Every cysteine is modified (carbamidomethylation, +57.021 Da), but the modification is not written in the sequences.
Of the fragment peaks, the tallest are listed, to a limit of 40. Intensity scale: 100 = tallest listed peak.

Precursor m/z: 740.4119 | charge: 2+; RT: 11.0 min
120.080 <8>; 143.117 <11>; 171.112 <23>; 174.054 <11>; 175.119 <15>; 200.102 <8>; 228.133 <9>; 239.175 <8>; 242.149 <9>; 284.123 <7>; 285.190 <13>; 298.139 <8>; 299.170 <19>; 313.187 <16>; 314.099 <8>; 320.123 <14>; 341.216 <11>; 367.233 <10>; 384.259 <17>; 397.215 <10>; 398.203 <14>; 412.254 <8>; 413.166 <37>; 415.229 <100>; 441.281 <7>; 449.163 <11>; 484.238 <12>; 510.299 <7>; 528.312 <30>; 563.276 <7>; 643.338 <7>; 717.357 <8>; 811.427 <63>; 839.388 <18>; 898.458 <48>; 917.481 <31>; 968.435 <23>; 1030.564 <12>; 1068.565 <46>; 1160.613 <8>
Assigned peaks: a2 143.117 | b2 171.112 | int. AAG 200.102 | int. GLG 228.133 | b3 242.149 | int. PAD 284.123 | b4 299.170 | int. AAGL 313.187 | int. GLGL 341.216 | a5 384.259 | y8-H2O^2+ 397.215 | y4-NH3 398.203 | b5 412.254 | y4 415.229 | y5 528.312 | y6 643.338 | y8 811.427 | y9 898.458 | y11 1068.565
Peptide: VAAGLGLSPADLPNGK (99%)
PTMs: none
Precursor error: -0.0 ppm
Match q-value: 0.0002
Observed mass: 1478.809 Da
Residues whose order the peaks leave open: V1-A2, G6-L7, P9-A10, P13-K16

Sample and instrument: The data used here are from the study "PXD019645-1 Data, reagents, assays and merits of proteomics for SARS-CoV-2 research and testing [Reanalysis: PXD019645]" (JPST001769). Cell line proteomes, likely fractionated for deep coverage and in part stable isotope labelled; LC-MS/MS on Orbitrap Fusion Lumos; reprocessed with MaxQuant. The proteins had been digested by trypsin. MS instrument: Orbitrap Fusion Lumos.